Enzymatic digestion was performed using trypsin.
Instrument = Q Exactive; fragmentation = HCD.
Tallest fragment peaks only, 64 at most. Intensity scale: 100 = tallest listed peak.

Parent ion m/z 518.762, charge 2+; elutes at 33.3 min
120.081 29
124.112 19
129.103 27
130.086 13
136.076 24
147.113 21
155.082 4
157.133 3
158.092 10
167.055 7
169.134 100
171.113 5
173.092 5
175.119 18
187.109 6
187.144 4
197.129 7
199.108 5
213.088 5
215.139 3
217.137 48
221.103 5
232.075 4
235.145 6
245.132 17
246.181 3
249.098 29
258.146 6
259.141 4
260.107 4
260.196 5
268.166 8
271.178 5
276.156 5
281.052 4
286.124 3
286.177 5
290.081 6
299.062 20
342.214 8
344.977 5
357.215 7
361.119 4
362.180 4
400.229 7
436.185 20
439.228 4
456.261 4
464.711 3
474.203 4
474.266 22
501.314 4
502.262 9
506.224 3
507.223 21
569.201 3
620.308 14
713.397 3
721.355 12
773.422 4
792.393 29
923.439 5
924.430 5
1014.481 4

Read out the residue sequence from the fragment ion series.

The precursor ion at m/z 518.762 carries charge 2+, so its neutral mass is 1035.509 Da.

The y-ion series, read from the C-terminus, with a start of 19.018 (water plus a proton):
y1 147.113: +128.095 = K
y2 276.156: +129.043 = E
y3 436.185: +160.029 = C(+57.02)
y4 507.223: +71.038 = A
y5 620.308: +113.085 = L/I
y6 721.355: +101.047 = T
y7 792.393: +71.038 = A
y8 923.439: +131.046 = M
Gap from the last y ion to MH+: 113.08 = L/I

The peptide matched here is LMATIAC[Carbamidomethyl]EK; its mass is calculated as 1035.509 Da. Note that the steps do not separate L from I.

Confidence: almost certain, 99%
Peaks accounted for: a2 at 217.137; y7 at 792.393; y1-H2O at 129.103; y1 at 147.113; y4 at 507.223; y3 at 436.185; b2 at 245.132; y5 at 620.308; y1-NH3 at 130.086; y6 at 721.355; int ATI-H2O at 268.166; int ATIA at 357.215; y2-H2O at 258.146; int ATI at 286.177; y8 at 923.439; y2 at 276.156; int AC[Carbamidomethyl]E at 361.119; int IAC[Carbamidomethyl]E at 474.203